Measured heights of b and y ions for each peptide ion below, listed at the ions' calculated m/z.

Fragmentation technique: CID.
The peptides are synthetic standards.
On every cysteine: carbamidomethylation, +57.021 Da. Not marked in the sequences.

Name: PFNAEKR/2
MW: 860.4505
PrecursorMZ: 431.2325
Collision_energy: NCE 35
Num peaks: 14
175.119 20 y1
245.128 28 b2
252.150 1 y4++
303.214 50 y2
309.172 8 y5++
344.177 4 b6++
359.171 19 b3
382.706 21 y6++
432.257 1 y3
503.294 17 y4
559.251 31 b5
617.337 100 y5
687.346 9 b6
764.405 19 y6

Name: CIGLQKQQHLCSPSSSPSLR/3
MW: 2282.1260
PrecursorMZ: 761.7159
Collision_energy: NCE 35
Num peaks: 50
274.122 8 b2
280.164 1 y5++
288.203 1 y2
331.143 17 b3
367.196 2 y7++
375.235 4 y3
414.723 1 b7++
444.228 7 b4
459.238 4 y9++
472.288 9 y4
539.253 9 y10++
547.282 23 b9++
559.320 6 y5
572.286 5 b5
595.795 12 y11++
603.824 28 b10++
646.352 9 y6
664.325 18 y12++
683.840 15 b11++
700.381 4 b6
727.356 28 b12++
728.354 13 y13++
733.384 10 y7
792.383 9 y14++
819.398 2 b14++
828.440 3 b7
830.437 66 y8
856.431 30 y15++
862.914 2 b15++
906.430 5 b16++
917.469 46 y9
920.460 26 y16++
954.956 1 b17++
956.498 8 b8
977.002 7 y17++
998.472 3 b18++
1005.513 100 y18++
1055.014 2 b19++
1062.055 5 y19++
1077.499 59 y10
1093.557 14 b9
1190.583 18 y11
1206.641 2 b10
1327.642 3 y12
1366.672 1 b11
1453.704 1 b12
1455.701 1 y13
1550.757 1 b13
1583.760 1 y14
1711.854 1 y15

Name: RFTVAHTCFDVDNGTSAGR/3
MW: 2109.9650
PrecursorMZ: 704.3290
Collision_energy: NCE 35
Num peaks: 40
232.140 4 y2
246.132 2 y5++
252.650 1 b4++
288.169 5 b5++
303.178 4 y3
304.177 2 b2
356.698 8 b6++
390.210 12 y4
405.224 3 b3
407.222 13 b7++
487.237 18 b8++
491.257 10 y5
504.293 16 b4
548.279 26 y6
560.771 14 b9++
569.760 23 y11++
575.330 30 b5
618.285 100 b10++
649.775 12 y12++
662.322 65 y7
712.389 20 b6
725.333 41 b12++
768.828 13 y14++
777.349 46 y8
782.354 30 b13++
804.347 9 y15++
810.865 7 b14++
813.437 23 b7
861.389 19 b15++
876.417 40 y9
904.405 8 y17++
940.423 10 b17++
968.934 14 b18++
973.467 9 b8
977.939 9 y18++
991.444 25 y10
1138.512 23 y11
1235.563 4 b10
1298.543 6 y12
1399.591 4 y13

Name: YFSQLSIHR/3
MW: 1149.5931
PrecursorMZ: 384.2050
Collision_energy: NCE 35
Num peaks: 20
156.593 1 y2++
175.119 1 y1
213.135 1 y3++
256.651 2 y4++
311.139 15 b2
312.178 6 y2
313.193 2 y5++
377.222 1 y6++
398.171 1 b3
420.738 100 y7++
425.262 4 y3
494.272 32 y8++
512.294 6 y4
526.230 2 b4
625.378 4 y5
639.314 1 b5
726.346 1 b6
753.437 1 y6
839.430 1 b7
840.469 1 y7

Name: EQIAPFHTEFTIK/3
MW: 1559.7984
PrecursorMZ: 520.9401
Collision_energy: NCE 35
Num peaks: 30
181.126 1 y3++
254.660 1 y4++
258.108 1 b2
260.197 1 y2
319.181 1 y5++
361.245 1 y3
371.193 1 b3
412.208 1 b7++
438.235 1 y7++
442.230 1 b4
462.732 1 b8++
508.313 1 y4
511.769 2 y8++
527.254 1 b9++
539.282 1 b5
560.295 100 y9++
595.814 40 y10++
600.788 1 b10++
637.356 1 y5
651.312 1 b11++
686.351 1 b6
707.854 1 b12++
716.385 1 y12++
738.403 1 y6
823.410 1 b7
875.462 1 y7
924.457 1 b8
1022.531 1 y8
1119.583 1 y9
1190.620 1 y10

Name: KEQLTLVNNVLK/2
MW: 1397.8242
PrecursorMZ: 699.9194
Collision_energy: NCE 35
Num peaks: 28
258.145 8 b2
260.197 17 y2
343.713 2 y6++
357.213 1 b6++
359.265 6 y3
386.203 5 b3
400.255 1 y7++
406.747 1 b7++
463.769 2 b8++
473.308 9 y4
499.287 18 b4
507.321 2 y9++
587.351 52 y5
600.335 15 b5
626.867 2 b11++
635.872 2 y11++
686.420 57 y6
713.419 23 b6
799.504 61 y7
812.488 33 b7
900.551 100 y8
926.531 9 b8
1013.635 51 y9
1040.573 17 b9
1139.642 38 b10
1141.694 51 y10
1252.726 35 b11
1270.737 58 y11

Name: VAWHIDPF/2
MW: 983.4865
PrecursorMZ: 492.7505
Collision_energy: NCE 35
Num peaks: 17
166.086 2 y1
171.113 3 b2
263.139 72 y2
304.171 1 b5++
357.192 1 b3
361.685 2 b6++
378.166 6 y3
407.698 1 y6++
410.211 7 b7++
443.216 1 y7++
494.251 1 b4
607.335 7 b5
628.309 1 y5
722.362 100 b6
814.388 19 y6
819.415 6 b7
885.425 3 y7

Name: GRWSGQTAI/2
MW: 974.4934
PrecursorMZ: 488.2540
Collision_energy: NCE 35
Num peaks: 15
203.139 6 y2
214.130 1 b2
244.124 1 b4++
304.187 5 y3
336.664 1 b6++
387.188 3 b7++
400.209 11 b3
422.707 100 b8++
432.245 2 y4
544.263 1 b5
576.299 1 y6
672.321 13 b6
762.378 2 y7
773.369 14 b7
844.406 27 b8

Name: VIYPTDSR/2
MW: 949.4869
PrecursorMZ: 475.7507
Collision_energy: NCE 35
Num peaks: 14
175.119 1 y1
213.160 32 b2
239.616 1 y4++
262.151 7 y2
288.143 1 y5++
369.674 64 y6++
376.223 27 b3
377.178 4 y3
426.217 1 y7++
575.278 55 y5
689.350 4 b6
738.342 100 y6
776.383 1 b7
851.426 1 y7

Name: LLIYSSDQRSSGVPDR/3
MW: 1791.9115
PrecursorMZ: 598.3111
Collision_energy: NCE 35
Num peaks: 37
175.119 1 y1
194.103 1 y3++
227.175 11 b2
272.148 1 y5++
290.146 1 y2
340.259 5 b3
359.180 1 y7++
387.199 4 y3
437.230 2 y8++
486.267 2 y4
501.260 12 y9++
503.323 4 b4
538.790 5 b9++
543.289 8 y5
558.773 10 y10++
582.306 8 b10++
590.355 15 b5
625.822 3 b11++
630.321 3 y6
645.805 27 y12++
654.333 4 b12++
677.387 2 b6
703.867 7 b13++
717.353 4 y7
727.337 65 y13++
752.394 3 b14++
783.879 100 y14++
792.414 6 b7
809.907 4 b15++
840.421 11 y15++
920.472 2 b8
1001.512 1 y9
1116.539 1 y10
1163.605 1 b10
1307.659 1 b12
1406.727 1 b13
1566.751 1 y14

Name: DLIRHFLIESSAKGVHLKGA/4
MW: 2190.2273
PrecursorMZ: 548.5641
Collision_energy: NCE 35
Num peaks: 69
208.799 5 y6+++
212.459 3 b5+++
229.118 15 b2
261.482 6 b6+++
263.161 38 y5++
270.505 4 y8+++
275.171 12 y3
294.184 4 y9+++
299.176 3 b7+++
312.695 5 y6++
318.185 7 b5++
323.194 2 y10+++
336.871 2 b8+++
341.206 15 y7++
342.202 12 b3
352.205 5 y11+++
379.885 2 b9+++
388.255 8 y4
391.719 56 b6++
395.219 5 y12+++
405.253 9 y8++
437.907 7 b11+++
440.772 14 y9++
448.261 100 b7++
461.586 15 b12+++
484.288 37 y10++
498.303 10 b4
504.284 85 b13+++
504.803 85 b8++
519.631 80 y15+++
525.314 41 y5
527.804 70 y11++
556.314 4 b15+++
565.318 7 y16+++
569.324 23 b9++
592.325 66 y12++
602.000 15 b16+++
612.840 17 b10++
617.351 19 y17+++
624.383 17 y6
635.362 44 b5
639.695 20 b17+++
648.867 53 y13++
655.046 22 y18+++
656.356 12 b11++
681.404 18 y7
682.393 30 b18+++
691.875 18 b12++
692.741 23 y19+++
701.401 39 b19+++
705.409 42 y14++
755.922 24 b13++
778.943 13 y15++
782.431 18 b6
784.433 5 b14++
809.499 4 y8
833.967 3 b15++
847.473 1 y16++
880.536 5 y9
895.515 17 b7
902.497 3 b16++
925.523 1 y17++
967.568 10 y10
1008.599 5 b8
1038.607 1 y19++
1054.600 2 y11
1137.641 1 b9
1183.643 1 y12
1296.727 1 y13